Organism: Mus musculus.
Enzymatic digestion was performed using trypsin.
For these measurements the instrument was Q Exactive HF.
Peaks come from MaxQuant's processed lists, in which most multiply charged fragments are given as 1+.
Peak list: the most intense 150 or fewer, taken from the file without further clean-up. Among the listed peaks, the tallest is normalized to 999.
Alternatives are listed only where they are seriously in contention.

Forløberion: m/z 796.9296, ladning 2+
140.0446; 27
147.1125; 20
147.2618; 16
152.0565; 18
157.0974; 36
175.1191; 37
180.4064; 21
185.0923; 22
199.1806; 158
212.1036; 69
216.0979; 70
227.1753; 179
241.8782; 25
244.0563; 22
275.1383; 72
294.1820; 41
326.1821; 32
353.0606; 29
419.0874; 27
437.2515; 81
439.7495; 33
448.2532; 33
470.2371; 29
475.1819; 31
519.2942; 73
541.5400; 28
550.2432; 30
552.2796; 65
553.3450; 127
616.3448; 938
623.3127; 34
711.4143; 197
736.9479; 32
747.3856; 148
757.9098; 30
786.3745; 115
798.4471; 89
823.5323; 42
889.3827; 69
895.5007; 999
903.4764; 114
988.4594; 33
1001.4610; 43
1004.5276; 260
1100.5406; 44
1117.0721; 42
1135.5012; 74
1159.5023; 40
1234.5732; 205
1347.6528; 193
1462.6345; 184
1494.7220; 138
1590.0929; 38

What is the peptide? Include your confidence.
ILTNFTGVMPPQFK (almost certain, 99%)

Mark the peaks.
147.11 = y1, 199.18 = a2, 227.18 = b2, 294.18 = y2, 470.24 = int PPQF, 519.29 = y4, 616.34 = y5, 747.39 = y6, 903.48 = y8, 1004.53 = y9